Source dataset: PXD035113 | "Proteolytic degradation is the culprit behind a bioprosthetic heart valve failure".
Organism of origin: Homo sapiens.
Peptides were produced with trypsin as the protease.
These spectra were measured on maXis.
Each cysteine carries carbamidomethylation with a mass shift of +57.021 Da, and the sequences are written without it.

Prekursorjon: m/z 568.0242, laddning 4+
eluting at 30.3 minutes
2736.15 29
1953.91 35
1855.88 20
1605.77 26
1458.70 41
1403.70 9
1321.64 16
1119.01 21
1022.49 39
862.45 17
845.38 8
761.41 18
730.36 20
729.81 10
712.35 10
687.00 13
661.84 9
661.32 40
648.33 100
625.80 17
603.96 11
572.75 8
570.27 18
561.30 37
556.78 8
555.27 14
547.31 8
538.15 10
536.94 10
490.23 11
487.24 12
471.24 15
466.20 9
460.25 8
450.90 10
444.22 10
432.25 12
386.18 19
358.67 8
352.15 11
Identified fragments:
y3 +KER 432.25
y4 +E 561.30
y5 +S 648.33
y6 +L 761.41
y7 +T 862.45
y8 +C 1022.49
y10(2+) +DI 625.80
y11 +A 1321.64
y11(2+) 661.32
y12 +H 1458.70
y13 +F 1605.77
y14-NH3(2+) 845.38
b8-NH3(2+) 466.20
int(TFH) 386.18
Interpretation: NAETFTFHADICTLSEKER (90%)
Modified residues: only the fixed ones | Elemental formula: C97H149N27O34S | Precursor mass error: +8.6 ppm | Matched intensity: 53% | Cleavages seen: 10 of 18 | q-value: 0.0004 | Protein: Albumin (ALB, P02768) | Location: 527-545 | Taxon: Homo sapiens | Termini: one end was not made by the enzyme